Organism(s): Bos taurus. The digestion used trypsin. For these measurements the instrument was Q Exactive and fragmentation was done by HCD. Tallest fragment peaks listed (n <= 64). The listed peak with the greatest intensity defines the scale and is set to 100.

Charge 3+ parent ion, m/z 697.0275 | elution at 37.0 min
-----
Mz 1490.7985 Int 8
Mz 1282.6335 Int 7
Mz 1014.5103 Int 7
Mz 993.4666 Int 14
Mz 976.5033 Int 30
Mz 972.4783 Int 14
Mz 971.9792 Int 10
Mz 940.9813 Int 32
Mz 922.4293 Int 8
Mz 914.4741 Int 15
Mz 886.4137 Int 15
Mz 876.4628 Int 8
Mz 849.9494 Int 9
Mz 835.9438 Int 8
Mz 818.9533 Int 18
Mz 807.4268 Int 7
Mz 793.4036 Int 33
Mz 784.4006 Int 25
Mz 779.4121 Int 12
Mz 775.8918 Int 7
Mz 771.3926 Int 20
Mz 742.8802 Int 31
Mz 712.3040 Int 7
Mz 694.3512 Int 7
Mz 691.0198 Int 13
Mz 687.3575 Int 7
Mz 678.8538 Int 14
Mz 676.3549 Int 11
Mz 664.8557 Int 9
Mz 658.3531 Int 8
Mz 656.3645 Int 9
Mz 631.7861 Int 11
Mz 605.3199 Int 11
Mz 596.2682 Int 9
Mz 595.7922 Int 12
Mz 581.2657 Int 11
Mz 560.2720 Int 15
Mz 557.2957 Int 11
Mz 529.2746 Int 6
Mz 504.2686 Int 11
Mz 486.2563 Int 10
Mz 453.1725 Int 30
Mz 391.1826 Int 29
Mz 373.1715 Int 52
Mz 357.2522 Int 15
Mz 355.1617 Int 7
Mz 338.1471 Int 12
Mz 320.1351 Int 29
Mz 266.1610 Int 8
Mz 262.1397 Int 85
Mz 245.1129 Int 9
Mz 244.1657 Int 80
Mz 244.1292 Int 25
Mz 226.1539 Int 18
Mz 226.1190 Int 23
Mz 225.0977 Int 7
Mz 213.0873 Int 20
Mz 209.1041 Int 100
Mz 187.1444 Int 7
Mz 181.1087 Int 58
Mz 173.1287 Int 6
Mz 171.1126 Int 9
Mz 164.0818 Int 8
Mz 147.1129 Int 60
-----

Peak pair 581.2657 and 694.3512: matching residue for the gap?
They sit 113.0855 apart, and that matches leucine or isoleucine (L/I) (residue mass 113.0841).

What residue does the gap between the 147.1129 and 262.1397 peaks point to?
Delta = 115.0268; match: aspartate (D) (residue mass 115.0269).

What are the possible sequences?
HAEDKLITREYQTIEDK (prob. 0.99)

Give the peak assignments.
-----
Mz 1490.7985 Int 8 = y12-H2O
Mz 1282.6335 Int 7 = y10
Mz 1014.5103 Int 7 = unassigned
Mz 993.4666 Int 14 = unassigned
Mz 976.5033 Int 30 = y16^2
Mz 972.4783 Int 14 = b16^2+i
Mz 971.9792 Int 10 = b16^2
Mz 940.9813 Int 32 = y15^2
Mz 922.4293 Int 8 = unassigned
Mz 914.4741 Int 15 = b15^2
Mz 886.4137 Int 15 = unassigned
Mz 876.4628 Int 8 = y14^2
Mz 849.9494 Int 9 = b14^2
Mz 835.9438 Int 8 = unassigned
Mz 818.9533 Int 18 = y13^2
Mz 807.4268 Int 7 = b7
Mz 793.4036 Int 33 = b13^2
Mz 784.4006 Int 25 = b13-H2O^2
Mz 779.4121 Int 12 = unassigned
Mz 775.8918 Int 7 = unassigned
Mz 771.3926 Int 20 = unassigned
Mz 742.8802 Int 31 = b12^2
Mz 712.3040 Int 7 = unassigned
Mz 694.3512 Int 7 = b6
Mz 691.0198 Int 13 = precursor-H2O^3
Mz 687.3575 Int 7 = unassigned
Mz 678.8538 Int 14 = b11^2
Mz 676.3549 Int 11 = unassigned
Mz 664.8557 Int 9 = unassigned
Mz 658.3531 Int 8 = unassigned
Mz 656.3645 Int 9 = unassigned
Mz 631.7861 Int 11 = unassigned
Mz 605.3199 Int 11 = y5
Mz 596.2682 Int 9 = unassigned
Mz 595.7922 Int 12 = unassigned
Mz 581.2657 Int 11 = b5
Mz 560.2720 Int 15 = unassigned
Mz 557.2957 Int 11 = unassigned
Mz 529.2746 Int 6 = unassigned
Mz 504.2686 Int 11 = y4
Mz 486.2563 Int 10 = y4-H2O
Mz 453.1725 Int 30 = b4
Mz 391.1826 Int 29 = y3
Mz 373.1715 Int 52 = y3-H2O
Mz 357.2522 Int 15 = unassigned
Mz 355.1617 Int 7 = unassigned
Mz 338.1471 Int 12 = b3
Mz 320.1351 Int 29 = b3-H2O
Mz 266.1610 Int 8 = unassigned
Mz 262.1397 Int 85 = y2
Mz 245.1129 Int 9 = y2-NH3
Mz 244.1657 Int 80 = unassigned
Mz 244.1292 Int 25 = y2-H2O
Mz 226.1539 Int 18 = unassigned
Mz 226.1190 Int 23 = unassigned
Mz 225.0977 Int 7 = unassigned
Mz 213.0873 Int 20 = unassigned
Mz 209.1041 Int 100 = b2
Mz 187.1444 Int 7 = unassigned
Mz 181.1087 Int 58 = a2
Mz 173.1287 Int 6 = unassigned
Mz 171.1126 Int 9 = unassigned
Mz 164.0818 Int 8 = unassigned
Mz 147.1129 Int 60 = y1
-----

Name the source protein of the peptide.
Alpha-1-acid glycoprotein (ORM1, Q3SZR3), residues 74 to 90; the same sequence is also encoded elsewhere (other genes: 1).

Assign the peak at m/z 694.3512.
Ion: b6. m/z: 694.3512. Corresponds to the first 6 residues (HAEDKL), charge 1+.

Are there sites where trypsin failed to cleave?
n = 2; after K5 and R9.

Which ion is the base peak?
Peak m/z 209.1041 -> b2: the first 2 residues (HA), charge 1+.